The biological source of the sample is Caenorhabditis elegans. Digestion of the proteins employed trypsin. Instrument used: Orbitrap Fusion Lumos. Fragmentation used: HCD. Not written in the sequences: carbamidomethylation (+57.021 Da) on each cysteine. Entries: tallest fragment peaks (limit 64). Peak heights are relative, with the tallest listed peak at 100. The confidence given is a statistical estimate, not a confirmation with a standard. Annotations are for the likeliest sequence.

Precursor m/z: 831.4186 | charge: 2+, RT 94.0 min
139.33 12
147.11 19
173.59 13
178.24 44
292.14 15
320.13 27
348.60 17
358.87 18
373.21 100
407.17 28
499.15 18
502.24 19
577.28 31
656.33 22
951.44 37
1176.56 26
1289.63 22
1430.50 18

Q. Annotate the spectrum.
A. {"147.11": "y1", "292.14": "a3", "320.13": "b3", "373.21": "y3", "407.17": "b4", "502.24": "b5-H2O", "577.28": "b6", "951.44": "b9", "1176.56": "b11", "1289.63": "b12"}

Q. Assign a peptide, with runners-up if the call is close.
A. [Gln->pyro-Glu]-QAHSLGLM[Oxidation]NPQIPEK (99%)